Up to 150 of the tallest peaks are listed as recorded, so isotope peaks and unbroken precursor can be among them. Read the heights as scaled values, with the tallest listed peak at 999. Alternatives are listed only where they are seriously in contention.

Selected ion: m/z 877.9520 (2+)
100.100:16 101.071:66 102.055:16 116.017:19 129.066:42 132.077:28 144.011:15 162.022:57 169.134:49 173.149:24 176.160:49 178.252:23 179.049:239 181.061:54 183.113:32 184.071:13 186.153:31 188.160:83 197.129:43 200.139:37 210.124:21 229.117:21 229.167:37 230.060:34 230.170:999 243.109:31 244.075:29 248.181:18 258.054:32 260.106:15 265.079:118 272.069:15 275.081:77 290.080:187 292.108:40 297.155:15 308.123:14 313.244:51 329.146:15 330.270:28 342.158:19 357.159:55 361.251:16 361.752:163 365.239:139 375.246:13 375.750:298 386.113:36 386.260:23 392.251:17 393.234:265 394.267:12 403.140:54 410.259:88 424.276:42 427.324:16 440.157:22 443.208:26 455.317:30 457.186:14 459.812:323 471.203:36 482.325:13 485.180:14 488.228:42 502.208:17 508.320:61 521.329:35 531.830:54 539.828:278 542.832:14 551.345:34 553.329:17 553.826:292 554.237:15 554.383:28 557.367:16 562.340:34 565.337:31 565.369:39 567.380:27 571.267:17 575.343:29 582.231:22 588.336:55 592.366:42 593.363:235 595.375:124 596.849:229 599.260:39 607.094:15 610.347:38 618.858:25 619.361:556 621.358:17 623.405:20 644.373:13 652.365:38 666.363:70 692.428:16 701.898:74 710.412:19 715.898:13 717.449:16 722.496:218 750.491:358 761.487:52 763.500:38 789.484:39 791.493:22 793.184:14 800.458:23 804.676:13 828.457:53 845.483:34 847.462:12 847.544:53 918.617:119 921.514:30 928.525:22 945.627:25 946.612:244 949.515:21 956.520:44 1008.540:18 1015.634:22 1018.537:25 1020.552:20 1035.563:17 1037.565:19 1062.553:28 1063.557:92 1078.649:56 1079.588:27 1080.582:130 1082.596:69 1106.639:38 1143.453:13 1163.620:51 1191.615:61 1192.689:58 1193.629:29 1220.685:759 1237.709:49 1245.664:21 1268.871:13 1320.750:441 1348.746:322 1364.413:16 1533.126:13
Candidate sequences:
1. (tmt)-YK(tmt)PVC(cam)NQVEC(cam) (prob. 99%)
Precursor mass error: -0.1 ppm
Explained intensity: 47%
Cleavages seen: 8 of 9
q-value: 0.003
Precursor neutral mass: 1753.889 Da
Peptide ends: one end was not made by the enzyme
Marked peaks: Q immonium at 101.071; E immonium at 102.055; y1 at 179.049; cleaved tag at 230.170; y2-H2O at 290.080; internal PVC(cam) at 357.159; a1 at 365.239; b1 at 393.234; internal C(cam)NQ at 403.140; internal PVC(cam)N at 471.203; internal VC(cam)NQ at 502.208; b5++ at 553.826; internal K(tmt)PV at 554.383; internal PVC(cam)NQ at 599.260; b7-NH3++ at 666.363; b8-NH3++ at 715.898; a2 at 722.496; b2 at 750.491; b3 at 847.544; a4 at 918.617; b4 at 946.612; a5 at 1078.649; b5 at 1106.639; a6 at 1192.689; b6 at 1220.685; a7 at 1320.750; b7 at 1348.746

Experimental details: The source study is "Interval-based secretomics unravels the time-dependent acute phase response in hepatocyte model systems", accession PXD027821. organism=Homo sapiens. Proteins were proteolysed with trypsin. Spectra from Q Exactive.